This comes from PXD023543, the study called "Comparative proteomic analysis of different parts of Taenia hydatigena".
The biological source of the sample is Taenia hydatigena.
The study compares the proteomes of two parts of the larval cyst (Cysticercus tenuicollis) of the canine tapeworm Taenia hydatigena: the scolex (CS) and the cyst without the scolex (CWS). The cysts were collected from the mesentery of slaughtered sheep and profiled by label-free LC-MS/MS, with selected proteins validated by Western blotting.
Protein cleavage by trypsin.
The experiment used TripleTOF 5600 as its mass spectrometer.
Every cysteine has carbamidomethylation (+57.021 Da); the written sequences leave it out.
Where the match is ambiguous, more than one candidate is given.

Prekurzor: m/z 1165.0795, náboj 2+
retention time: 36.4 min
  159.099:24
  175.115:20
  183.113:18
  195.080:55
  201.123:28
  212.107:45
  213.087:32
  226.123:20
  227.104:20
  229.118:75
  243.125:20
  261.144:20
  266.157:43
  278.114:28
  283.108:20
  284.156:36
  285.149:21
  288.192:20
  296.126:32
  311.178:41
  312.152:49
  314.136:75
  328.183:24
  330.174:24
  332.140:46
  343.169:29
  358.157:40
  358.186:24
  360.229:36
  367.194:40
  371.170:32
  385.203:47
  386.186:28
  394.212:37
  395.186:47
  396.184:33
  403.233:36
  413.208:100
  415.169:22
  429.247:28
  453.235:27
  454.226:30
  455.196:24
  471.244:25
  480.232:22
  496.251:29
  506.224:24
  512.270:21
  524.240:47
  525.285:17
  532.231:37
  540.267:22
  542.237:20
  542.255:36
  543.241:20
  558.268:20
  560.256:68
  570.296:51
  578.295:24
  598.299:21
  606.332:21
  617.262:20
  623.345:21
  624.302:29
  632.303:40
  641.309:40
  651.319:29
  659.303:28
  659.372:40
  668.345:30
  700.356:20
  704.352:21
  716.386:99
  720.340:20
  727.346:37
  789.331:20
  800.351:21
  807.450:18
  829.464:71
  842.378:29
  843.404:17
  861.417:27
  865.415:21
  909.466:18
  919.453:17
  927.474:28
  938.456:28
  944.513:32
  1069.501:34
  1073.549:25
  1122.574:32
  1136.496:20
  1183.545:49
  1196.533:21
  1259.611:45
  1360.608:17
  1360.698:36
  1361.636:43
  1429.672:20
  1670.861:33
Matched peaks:
- b2-18, 213.087
- b3-18, 314.136
- b3, 332.140
- y3, 360.229
- b4-18, 413.208
- b5-18, 542.237
- b5, 560.256
- PNVTW internal, 598.299
- b6-18, 641.309
- y6, 659.372
- y7, 716.386
- y8, 829.464
- y9-17, 927.474
- y9, 944.513
- y10, 1073.549
- y11, 1259.611
- y12, 1360.698
- y15, 1670.861
Best hit: ETTVEVPNVTWEDIGGLENVK (confidence 99%)
Mods: none; Formula: C102H161N25O37; Precursor mass error: -1.7 ppm; Bonds covered: 11 of 20; Order not shown by the fragments: E1-T3, V4-E5, P7-V9, G16-E18, N19-K21